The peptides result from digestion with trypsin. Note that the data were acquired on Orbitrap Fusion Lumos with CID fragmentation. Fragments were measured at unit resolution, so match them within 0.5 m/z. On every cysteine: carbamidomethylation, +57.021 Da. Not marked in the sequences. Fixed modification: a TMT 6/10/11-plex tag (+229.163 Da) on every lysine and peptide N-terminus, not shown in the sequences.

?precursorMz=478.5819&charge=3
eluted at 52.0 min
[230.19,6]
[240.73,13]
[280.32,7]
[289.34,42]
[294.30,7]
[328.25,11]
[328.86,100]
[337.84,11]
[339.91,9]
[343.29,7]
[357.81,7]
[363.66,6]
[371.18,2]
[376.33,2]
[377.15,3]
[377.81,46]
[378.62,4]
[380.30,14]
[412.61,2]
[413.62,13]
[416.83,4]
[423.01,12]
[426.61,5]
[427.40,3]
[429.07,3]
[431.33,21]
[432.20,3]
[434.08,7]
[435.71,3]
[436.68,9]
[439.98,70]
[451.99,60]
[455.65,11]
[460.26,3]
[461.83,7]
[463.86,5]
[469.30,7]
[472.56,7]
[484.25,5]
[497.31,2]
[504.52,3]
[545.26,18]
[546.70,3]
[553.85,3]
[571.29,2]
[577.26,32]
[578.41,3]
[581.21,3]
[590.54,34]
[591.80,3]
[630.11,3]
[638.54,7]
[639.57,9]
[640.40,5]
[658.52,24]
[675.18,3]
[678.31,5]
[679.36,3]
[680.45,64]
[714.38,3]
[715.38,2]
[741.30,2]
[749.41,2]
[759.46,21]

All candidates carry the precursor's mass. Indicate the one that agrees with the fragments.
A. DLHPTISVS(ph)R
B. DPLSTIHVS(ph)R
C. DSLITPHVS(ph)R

C (DSLITPHVS(ph)R).

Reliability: 0.99
Peaks accounted for: b4 = 658.52, b5 = 759.46, y3-H3PO4 = 343.29, y4-H3PO4 2+ = 240.73, y5-H3PO4 2+ = 289.34, y6-H3PO4 2+ = 339.91, b3 or y9 2+ = 545.26